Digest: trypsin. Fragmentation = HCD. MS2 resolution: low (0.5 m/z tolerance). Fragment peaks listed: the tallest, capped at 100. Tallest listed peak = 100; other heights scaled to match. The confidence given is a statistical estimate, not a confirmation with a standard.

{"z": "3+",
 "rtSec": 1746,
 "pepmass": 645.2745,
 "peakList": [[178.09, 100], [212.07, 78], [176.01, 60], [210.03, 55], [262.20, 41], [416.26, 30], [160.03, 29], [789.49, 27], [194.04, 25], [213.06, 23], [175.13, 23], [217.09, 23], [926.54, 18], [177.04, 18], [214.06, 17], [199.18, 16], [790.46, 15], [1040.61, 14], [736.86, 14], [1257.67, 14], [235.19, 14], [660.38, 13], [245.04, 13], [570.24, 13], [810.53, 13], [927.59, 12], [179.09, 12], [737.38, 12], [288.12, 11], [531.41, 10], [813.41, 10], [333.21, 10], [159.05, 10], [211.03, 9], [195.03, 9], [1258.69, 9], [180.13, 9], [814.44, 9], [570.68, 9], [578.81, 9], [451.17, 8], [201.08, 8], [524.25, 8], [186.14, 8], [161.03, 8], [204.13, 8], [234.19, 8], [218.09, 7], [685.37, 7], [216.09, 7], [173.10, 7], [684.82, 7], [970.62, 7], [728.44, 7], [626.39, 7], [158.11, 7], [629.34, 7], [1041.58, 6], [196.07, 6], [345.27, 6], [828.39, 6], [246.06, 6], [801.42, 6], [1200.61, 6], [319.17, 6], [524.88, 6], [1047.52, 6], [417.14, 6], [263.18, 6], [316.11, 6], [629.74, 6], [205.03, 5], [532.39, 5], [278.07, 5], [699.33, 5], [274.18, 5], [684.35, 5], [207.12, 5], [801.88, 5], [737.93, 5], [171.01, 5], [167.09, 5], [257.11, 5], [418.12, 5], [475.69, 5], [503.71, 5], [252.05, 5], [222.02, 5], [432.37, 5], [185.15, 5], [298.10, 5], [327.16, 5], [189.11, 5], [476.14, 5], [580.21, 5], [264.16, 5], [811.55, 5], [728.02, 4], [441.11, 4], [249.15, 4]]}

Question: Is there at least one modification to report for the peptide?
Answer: Yes - carbamidomethylation on C8.

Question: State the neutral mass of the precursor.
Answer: The expression (m/z − 1.00728) × 3 evaluates to 1932.802 Da.

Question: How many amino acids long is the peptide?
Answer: 17 residues long.

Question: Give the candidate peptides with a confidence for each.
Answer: FNAESQGC[+57.0215]NHEEDAAVR 99%

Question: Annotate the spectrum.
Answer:
175.13	y1
234.19	a2
262.20	b2
274.18	y2
333.21	b3
345.27	y3
416.26	y4
417.14	y4 M+1
531.41	y5
660.38	y6
736.86	y13++
789.49	y7
790.46	y7 M+1
801.42	y14++
926.54	y8
927.59	y8 M+1
1040.61	y9
1041.58	y9 M+1
1200.61	y10
1257.67	y11
1258.69	y11 M+1

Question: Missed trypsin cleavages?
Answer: The peptide contains none.